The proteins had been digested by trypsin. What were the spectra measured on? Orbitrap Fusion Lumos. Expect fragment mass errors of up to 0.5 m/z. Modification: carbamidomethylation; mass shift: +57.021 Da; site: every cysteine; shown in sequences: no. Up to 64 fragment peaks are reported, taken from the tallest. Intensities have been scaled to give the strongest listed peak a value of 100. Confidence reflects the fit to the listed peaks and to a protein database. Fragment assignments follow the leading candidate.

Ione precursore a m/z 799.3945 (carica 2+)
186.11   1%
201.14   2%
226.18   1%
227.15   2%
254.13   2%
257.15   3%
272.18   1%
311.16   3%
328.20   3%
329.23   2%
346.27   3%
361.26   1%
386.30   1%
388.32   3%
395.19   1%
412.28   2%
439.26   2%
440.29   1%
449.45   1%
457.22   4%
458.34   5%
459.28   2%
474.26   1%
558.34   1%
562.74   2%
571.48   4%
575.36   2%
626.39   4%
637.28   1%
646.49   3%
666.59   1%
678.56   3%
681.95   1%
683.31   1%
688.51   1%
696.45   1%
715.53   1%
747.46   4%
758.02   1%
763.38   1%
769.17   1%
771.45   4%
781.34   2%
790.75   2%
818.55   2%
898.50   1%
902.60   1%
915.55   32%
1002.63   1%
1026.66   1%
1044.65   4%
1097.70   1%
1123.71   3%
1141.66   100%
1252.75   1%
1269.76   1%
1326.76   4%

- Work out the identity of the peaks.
  361.26 is y3 | 646.49 is y6 | 747.46 is y7 | 915.55 is y9 | 458.34 is y9++ | 1044.65 is y10 | 1141.66 is y11 | 571.48 is y11++ | 1326.76 is y13 | 457.22 is b5 | 1123.71 is y11-H2O | 626.39 is y12-H2O++ | 311.16 is b4-H2O | 439.26 is b5-H2O

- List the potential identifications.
  EAAGQPEPATATIEGR [near certain]

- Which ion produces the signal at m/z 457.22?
  m/z 457.22 is labelled b5, which refers to the first 5 residues (EAAGQ), charge 1+.

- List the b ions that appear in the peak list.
  b5.